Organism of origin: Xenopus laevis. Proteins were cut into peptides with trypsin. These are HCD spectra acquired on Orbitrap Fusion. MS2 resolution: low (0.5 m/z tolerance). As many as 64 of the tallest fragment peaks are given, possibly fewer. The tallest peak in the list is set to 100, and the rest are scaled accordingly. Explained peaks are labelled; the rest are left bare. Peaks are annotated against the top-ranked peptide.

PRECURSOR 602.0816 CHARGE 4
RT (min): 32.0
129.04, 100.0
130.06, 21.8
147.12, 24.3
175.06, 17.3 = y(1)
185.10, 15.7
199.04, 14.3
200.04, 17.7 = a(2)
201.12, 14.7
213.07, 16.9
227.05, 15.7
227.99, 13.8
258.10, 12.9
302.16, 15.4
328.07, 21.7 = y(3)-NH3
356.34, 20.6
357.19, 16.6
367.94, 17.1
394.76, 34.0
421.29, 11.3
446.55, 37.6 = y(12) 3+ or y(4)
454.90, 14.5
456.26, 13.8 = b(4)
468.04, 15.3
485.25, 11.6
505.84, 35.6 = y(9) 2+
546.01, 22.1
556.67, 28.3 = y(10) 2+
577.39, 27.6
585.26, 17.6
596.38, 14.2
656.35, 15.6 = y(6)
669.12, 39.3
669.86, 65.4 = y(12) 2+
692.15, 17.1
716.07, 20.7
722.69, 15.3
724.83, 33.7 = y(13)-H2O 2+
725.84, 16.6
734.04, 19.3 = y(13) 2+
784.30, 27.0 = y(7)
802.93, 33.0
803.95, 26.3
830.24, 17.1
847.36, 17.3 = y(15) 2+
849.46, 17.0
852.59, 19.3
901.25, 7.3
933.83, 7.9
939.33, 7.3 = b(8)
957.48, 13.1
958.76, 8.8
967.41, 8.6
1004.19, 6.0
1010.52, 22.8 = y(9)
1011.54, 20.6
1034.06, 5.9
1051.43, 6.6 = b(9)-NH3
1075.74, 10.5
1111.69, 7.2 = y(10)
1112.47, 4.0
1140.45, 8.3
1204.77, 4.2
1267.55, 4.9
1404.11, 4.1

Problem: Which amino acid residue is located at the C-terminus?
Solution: Arginine, symbol R.

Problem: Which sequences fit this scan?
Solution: VKEVQQQVEPETPEKPLTAVR
How sure: near certain